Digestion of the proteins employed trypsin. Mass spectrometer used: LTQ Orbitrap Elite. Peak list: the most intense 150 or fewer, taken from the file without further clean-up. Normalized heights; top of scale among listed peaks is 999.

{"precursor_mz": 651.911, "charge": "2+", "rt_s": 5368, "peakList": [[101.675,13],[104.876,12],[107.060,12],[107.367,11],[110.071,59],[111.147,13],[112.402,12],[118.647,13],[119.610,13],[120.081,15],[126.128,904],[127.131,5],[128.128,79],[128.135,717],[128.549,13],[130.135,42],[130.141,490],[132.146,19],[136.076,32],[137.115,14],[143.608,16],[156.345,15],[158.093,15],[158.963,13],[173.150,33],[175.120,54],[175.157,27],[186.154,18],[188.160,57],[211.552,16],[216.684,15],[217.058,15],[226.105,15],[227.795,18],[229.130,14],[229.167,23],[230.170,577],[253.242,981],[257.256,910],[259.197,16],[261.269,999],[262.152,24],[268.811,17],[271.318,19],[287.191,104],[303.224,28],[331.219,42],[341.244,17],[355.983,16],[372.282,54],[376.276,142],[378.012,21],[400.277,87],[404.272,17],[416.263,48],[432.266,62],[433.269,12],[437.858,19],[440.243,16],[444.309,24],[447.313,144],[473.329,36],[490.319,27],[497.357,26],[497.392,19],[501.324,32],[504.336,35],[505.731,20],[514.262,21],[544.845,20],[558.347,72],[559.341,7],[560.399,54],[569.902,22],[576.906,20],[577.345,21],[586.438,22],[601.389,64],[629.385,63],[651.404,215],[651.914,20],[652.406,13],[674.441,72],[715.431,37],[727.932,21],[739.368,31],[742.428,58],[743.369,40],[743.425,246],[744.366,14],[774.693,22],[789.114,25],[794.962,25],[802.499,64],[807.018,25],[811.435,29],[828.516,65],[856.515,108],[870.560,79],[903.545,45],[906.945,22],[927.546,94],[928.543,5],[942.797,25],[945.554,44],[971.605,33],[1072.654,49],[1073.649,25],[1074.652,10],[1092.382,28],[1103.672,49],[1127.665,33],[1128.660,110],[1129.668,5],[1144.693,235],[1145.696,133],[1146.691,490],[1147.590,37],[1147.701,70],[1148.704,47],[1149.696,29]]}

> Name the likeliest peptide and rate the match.
[+229.1629]-GLTGANIAK[+229.1629] 99%

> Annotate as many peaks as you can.
376.276 [y1]; 447.313 [y2]; 560.399 [y3]; 674.441 [y4]; 802.499 [y6]; 903.545 [y7]; 287.191 [b1]; 400.277 [b2]; 501.324 [b3]; 558.347 [b4]; 629.385 [b5]; 743.425 [b6]; 856.515 [b7]; 927.546 [b8]; 259.197 [a1]; 372.282 [a2]; 473.329 [a3]; 601.389 [a5]; 715.431 [a6]; 828.516 [a7]; 651.914 [precursor²⁺]; 230.170 [intact tag]; 126.128 [reporter]; 127.131 [reporter]; 128.128 [reporter]; 128.135 [reporter]; 130.135 [reporter]; 130.141 [reporter]; 928.543 [b8 isotope]

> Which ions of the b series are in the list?
b1, b2, b3, b4, b5, b6, b7 and b8.

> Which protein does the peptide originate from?
U4/U6.U5 tri-snRNP-associated protein 1 (MGAL_10B074429, A0A8B6HLF4), residues 780 to 788.

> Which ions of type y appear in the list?
y1, y2, y3, y4, y6 and y7.

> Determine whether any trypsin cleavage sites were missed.
Missed sites: 0.